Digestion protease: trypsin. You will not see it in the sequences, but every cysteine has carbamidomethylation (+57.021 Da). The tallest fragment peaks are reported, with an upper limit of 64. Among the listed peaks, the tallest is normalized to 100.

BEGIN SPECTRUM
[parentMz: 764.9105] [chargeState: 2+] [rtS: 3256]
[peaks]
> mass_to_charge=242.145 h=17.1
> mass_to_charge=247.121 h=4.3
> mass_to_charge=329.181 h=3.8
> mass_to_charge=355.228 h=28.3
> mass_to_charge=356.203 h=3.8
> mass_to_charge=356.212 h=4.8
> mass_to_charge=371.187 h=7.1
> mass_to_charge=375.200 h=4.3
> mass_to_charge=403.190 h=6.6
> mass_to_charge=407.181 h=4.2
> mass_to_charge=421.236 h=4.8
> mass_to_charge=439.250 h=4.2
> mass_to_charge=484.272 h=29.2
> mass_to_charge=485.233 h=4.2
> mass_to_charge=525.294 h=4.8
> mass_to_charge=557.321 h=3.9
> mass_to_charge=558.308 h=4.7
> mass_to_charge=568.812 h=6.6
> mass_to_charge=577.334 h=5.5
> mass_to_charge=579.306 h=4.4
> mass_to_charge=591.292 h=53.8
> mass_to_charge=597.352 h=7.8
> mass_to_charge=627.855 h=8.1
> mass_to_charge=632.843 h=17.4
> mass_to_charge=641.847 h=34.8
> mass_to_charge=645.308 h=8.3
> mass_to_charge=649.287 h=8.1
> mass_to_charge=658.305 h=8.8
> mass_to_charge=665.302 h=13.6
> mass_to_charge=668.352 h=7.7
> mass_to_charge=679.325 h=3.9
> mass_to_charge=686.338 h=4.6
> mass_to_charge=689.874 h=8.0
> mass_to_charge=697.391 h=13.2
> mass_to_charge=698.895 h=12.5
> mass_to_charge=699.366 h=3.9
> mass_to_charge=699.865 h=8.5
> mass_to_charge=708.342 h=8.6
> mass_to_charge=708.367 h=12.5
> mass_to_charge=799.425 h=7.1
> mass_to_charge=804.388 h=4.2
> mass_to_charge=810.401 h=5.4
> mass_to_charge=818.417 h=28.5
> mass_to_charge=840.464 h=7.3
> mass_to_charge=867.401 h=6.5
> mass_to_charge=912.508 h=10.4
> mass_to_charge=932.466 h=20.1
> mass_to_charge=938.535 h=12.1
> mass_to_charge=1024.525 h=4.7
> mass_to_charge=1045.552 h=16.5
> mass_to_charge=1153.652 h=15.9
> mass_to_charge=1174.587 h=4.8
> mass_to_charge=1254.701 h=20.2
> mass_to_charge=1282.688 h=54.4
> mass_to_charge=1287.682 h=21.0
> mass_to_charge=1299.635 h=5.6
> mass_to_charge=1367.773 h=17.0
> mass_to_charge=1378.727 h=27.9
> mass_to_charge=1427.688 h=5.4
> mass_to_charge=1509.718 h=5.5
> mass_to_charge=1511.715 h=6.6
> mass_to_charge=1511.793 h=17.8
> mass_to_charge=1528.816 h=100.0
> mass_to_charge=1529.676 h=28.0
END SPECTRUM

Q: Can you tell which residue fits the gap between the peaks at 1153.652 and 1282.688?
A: Spacing 129.036 -> glutamate (E), residue mass 129.043.

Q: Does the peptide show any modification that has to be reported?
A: Modifications to report: none.

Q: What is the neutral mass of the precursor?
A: In daltons, 1527.806, from (m/z − 1.00728) × 2.

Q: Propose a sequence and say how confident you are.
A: IQLELNQVKSEID
Reliability: 99%
Close rivals: none

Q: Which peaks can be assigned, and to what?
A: b2+ at 242.145, b3+ at 355.228, int(LEL) at 356.212, int(QLE) at 371.187, b4+ at 484.272, int(ELNQ) at 485.233, b9-NH3++ at 525.294, b10-NH3++ at 568.812, b10++ at 577.334, y5+ at 591.292, b5+ at 597.352, b11-H2O++ at 632.843, b11++ at 641.847, b12-NH3++ at 689.874, y12-H2O++ at 699.366, y12-NH3++ at 699.865, y12++ at 708.367, y7+ at 818.417, y8+ at 932.466, b8+ at 938.535, y9+ at 1045.552, b10+ at 1153.652, y10+ at 1174.587, a11+ at 1254.701, b11+ at 1282.688, y11+ at 1287.682, b12-NH3+ at 1378.727, precursor+ at 1528.816

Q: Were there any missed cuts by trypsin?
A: The sequence shows 1: after K9.

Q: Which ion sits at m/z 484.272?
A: m/z 484.272 is labelled b4+, which refers to the first 4 residues (IQLE), charge 1+.